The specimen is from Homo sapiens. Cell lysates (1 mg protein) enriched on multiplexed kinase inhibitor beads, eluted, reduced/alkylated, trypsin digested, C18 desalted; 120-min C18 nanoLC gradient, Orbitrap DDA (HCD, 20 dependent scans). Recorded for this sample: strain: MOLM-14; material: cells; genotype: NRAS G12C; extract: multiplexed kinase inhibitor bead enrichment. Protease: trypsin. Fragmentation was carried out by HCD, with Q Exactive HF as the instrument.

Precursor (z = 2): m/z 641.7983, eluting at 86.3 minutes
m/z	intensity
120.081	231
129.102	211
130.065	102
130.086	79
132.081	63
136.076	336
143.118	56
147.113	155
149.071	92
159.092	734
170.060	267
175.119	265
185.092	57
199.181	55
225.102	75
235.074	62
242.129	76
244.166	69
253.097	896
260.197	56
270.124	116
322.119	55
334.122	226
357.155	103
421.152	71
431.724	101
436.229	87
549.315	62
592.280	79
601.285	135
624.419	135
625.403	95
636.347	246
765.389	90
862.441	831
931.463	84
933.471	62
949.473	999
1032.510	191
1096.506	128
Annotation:
175.119	y1 +R
436.229	y3 +NF
549.315	y4 +I
636.347	y5 +S
765.389	y6 +E
862.441	y7 +P
431.724	y7²⁺
949.473	y8 +S
1096.506	y9 +M[Oxidation]
334.122	b2 +WM[Oxidation]
421.152	b3 +S
931.463	y8-H2O
1032.510	y9-CH4SO
270.124	b2-CH4SO
357.155	b3-CH4SO
185.092	internal SP
235.074	internal M[Oxidation]S
120.081	imm. F
159.092	imm. W
Top hit: WM[Oxidation]SPESINFR, 99%
PTMs: oxidation on M2
Elemental formula: C57H83N15O17S
Mass error: +0.7 ppm
Share of listed intensity explained: 60%
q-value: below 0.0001
Protein: Protein-tyrosine kinase 2-beta (PTK2B, Q14289)
Protein positions: 591-600
Residues the ladder does not order: N8-F9